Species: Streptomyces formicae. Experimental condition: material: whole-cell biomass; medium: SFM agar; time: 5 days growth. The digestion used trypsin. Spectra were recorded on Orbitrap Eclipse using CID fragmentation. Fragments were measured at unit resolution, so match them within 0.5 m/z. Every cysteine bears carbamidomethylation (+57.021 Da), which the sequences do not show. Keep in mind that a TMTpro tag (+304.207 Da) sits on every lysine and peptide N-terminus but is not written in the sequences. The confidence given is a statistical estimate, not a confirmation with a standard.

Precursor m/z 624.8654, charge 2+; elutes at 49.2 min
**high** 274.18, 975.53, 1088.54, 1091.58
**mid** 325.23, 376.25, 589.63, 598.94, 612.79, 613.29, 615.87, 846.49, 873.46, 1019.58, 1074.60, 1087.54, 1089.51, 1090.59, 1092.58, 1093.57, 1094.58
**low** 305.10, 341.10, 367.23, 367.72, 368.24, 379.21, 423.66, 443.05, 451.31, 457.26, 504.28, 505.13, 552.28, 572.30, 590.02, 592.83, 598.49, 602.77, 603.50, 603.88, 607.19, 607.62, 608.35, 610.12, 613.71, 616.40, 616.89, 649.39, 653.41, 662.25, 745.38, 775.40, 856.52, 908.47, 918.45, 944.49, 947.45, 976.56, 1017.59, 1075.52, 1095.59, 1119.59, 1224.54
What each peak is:
b7	975.53
y2	274.18
prec-H2O++	615.87
b8	1074.60
y8	873.46
b1	376.25
b6	846.49
b5	775.40
y7	745.38
b2	504.28
b7 isotope	976.56
b4	662.25
b8 isotope	1075.52
y8-NH3	856.52
y4-NH3	457.26
Putative IDs:
1. AQGTLAEVR (near certain)
Modifications: only the fixed ones
Molecular formula: C47[13C]7H94N14[15N]2O17
Theoretical neutral mass: 1247.7158 Da
Matched intensity: 35%
Backbone bonds with an ion: 7 of 8
Protein: Methionine ABC transporter ATP-binding protein (KY5_3561, A0A291QA56)
Residues: 218-226
Measured neutral mass: 1247.716 Da
Order not fixed by the main ion series: G3-T4